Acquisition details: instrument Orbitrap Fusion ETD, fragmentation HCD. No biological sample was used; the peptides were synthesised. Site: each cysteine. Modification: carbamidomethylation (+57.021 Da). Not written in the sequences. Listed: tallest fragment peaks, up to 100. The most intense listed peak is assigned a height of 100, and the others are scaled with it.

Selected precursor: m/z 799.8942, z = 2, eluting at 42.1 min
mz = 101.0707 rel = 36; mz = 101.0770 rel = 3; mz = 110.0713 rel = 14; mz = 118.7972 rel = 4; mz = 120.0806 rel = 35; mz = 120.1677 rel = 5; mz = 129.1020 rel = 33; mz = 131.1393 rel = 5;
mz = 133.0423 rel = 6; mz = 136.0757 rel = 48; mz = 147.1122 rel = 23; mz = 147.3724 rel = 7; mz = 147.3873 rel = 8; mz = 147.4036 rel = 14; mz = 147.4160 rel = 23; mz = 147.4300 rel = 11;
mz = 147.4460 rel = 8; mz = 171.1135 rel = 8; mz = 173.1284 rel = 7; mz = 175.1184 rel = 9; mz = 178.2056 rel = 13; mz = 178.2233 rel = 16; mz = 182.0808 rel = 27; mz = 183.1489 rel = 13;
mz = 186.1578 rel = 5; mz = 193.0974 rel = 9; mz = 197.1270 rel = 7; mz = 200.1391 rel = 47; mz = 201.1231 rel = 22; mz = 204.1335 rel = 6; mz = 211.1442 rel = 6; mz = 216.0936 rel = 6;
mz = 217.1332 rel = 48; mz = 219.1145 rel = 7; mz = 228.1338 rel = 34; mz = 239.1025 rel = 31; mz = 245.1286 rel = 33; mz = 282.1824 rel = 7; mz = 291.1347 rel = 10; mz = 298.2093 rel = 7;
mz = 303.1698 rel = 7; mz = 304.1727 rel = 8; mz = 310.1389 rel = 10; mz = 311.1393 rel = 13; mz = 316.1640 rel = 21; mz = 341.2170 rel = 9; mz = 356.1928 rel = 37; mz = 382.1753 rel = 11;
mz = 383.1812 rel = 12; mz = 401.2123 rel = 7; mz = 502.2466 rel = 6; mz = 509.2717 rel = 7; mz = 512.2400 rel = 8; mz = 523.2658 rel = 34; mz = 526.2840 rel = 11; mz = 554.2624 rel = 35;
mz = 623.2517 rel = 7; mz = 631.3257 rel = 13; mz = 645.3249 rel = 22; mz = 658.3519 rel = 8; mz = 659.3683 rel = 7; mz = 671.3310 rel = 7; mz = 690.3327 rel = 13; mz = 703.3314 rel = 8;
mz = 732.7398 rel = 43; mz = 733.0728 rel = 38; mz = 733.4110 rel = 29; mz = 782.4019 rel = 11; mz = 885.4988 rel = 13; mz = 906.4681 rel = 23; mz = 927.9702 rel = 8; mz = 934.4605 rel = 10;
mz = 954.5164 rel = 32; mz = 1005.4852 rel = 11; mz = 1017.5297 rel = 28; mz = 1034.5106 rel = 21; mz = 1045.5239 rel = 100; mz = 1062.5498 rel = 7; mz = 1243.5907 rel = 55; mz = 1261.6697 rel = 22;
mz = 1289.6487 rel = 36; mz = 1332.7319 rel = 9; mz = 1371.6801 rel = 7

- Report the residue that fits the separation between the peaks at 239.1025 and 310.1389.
  Delta = 71.0364; match: alanine (A) (residue mass 71.0371).

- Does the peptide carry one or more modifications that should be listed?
  No, there is none to report.

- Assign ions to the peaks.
  y1 182.08
y2 239.10
y3 310.14
y5 554.26
y10 1243.59
b2 228.13
b3 356.19
b7 885.50
b8 1045.52
b8++ 523.27
b10 1289.65
b10++ 645.32
a2 200.14
a8 1017.53
int(PFA) 316.16
int(PRIYC) 690.33
imm. Q 101.07
imm. F 120.08
imm. C(cam) 133.04
imm. Y 136.08

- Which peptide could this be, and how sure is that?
  NLQPRIYCPFAGY [0.99]